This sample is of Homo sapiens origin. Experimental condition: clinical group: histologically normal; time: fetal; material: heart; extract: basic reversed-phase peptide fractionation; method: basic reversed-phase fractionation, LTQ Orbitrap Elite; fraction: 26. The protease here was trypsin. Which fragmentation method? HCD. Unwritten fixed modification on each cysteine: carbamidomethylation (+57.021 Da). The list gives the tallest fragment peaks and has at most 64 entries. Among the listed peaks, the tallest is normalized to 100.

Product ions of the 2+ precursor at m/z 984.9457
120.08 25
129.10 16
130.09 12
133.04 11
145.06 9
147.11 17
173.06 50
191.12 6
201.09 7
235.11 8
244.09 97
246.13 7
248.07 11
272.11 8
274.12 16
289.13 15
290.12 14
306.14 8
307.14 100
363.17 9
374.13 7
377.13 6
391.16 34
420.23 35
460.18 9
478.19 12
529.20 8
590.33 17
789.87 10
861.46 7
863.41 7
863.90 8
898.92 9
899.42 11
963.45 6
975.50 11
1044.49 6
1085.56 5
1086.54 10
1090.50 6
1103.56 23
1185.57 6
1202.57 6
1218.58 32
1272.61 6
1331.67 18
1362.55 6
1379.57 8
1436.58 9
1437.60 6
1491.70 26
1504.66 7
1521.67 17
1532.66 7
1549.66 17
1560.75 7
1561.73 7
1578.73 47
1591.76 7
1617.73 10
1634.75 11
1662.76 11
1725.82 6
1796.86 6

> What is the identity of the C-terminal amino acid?
Lysine, symbol K.

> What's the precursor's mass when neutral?
Using (m/z − 1.00728) × 2, the mass is 1967.877 Da.

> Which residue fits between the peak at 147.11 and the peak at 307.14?
Taking the difference yields 160.03, in agreement with cysteine (C) with carbamidomethylation, residue mass 160.03.

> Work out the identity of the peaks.
immonium F: 120.08
y1-H2O: 129.10
y1-NH3: 130.09
immonium C(cam): 133.04
a1: 145.06
y1: 147.11
b1: 173.06
FS internal: 235.11
b2: 244.09
CI-CO internal: 246.13
SC internal: 248.07
CI internal: 274.12
y2-H2O: 289.13
y2-NH3: 290.12
AFS internal: 306.14
y2: 307.14
a3: 363.17
b3: 391.16
y3: 420.23
b4-H2O: 460.18
b4: 478.19
y5: 590.33
y13(2+): 789.87
y7: 861.46
y14(2+): 863.41
y14(2+) 13C: 863.90
y15(2+): 898.92
y15(2+) 13C: 899.42
y8: 975.50
y9-NH3: 1086.54
y9: 1103.56
y10: 1218.58
y11: 1331.67
b12: 1436.58
y12: 1491.70
a13: 1521.67
b13: 1549.66
y13: 1578.73
a14: 1634.75
b14: 1662.76

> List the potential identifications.
1. [Carbamyl]-EAFSCIDQNRDGIICK	99%

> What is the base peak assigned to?
m/z 307.14 is labelled y2, which refers to the last 2 residues (CK), charge 1+.